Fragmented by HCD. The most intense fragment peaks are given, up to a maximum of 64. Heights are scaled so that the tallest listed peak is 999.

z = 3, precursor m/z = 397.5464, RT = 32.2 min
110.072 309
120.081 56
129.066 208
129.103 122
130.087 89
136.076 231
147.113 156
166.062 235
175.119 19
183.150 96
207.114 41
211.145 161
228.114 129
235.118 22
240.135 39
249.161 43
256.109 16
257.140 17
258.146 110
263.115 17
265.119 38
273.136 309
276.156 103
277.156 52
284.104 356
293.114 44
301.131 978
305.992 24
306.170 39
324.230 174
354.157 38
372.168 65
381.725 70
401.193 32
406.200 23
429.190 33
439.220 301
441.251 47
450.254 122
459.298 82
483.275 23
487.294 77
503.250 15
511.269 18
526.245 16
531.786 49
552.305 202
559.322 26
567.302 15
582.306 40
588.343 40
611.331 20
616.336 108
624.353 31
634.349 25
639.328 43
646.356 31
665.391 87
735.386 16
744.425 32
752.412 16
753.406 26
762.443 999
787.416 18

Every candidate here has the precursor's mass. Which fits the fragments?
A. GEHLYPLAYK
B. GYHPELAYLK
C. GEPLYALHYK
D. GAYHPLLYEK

Select D (GAYHPLLYEK). How many b and y ions match? 2 for A, 2 for B, 2 for C and 15 for D.

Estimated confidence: 99%
Peak labels: immonium H at 110.072, b2 at 129.066, y1-H2O at 129.103, y1-NH3 at 130.087, immonium Y at 136.076, y1 at 147.113, internal PL-CO at 183.150, internal PL at 211.145, internal HP at 235.118, internal LY-CO at 249.161, y2-H2O at 258.146, internal YE-CO at 265.119, internal YH-CO at 273.136, y2 at 276.156, internal LY at 277.156, internal YE at 293.114, internal YH at 301.131, internal PLL at 324.230, internal AYH at 372.168, y6^2+ at 381.725, a4 at 401.193, internal LYE at 406.200, b4 at 429.190, y3 at 439.220, y7-H2O^2+ at 441.251, y7^2+ at 450.254, internal PLLY at 487.294, internal YHPL at 511.269, b5 at 526.245, y8^2+ at 531.786, y4 at 552.305, y9^2+ at 567.302, a6 at 611.331, internal PLLYE at 616.336, b6 at 639.328, y5 at 665.391, y6-H2O at 744.425, b7 at 752.412, y6 at 762.443